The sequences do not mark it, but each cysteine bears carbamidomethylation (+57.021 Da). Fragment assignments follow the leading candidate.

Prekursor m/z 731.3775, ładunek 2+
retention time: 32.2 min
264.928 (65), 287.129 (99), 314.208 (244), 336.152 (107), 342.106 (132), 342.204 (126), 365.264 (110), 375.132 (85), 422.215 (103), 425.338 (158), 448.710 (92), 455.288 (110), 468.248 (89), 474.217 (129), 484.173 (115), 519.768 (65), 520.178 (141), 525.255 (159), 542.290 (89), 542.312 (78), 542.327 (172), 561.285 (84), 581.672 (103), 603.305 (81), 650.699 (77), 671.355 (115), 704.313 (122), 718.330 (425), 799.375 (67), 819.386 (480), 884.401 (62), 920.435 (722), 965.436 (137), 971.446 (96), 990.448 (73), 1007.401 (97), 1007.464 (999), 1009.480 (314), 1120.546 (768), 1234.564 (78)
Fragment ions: 603.31 y5; 718.33 y6; 819.39 y7; 920.44 y8; 1007.46 y9; 1120.55 y10; 342.20 b3; 455.29 b4; 542.31 b5; 990.45 y9-NH3; 314.21 a3
Candidate peptides: {"LDILSTTDDALER": "99%"}
Modified residues: none; Calculated monoisotopic mass: 1460.7359 Da; Intensity explained: 56%; Bond coverage: 6 of 12; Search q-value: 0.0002; Precursor neutral mass: 1460.740 Da

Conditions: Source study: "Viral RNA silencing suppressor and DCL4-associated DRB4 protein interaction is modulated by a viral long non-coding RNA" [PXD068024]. Source organism: Nicotiana benthamiana. The sample: material: leaf; treatment: TurboID-EYFP-p14 (bait); extract: streptavidin enrichment of biotinylated proteins; dose: 200 µM biotin; time: 40 h post-infiltration plus 6 h biotin; method: timsTOF Pro 2, DDA. Proteins were proteolysed with trypsin.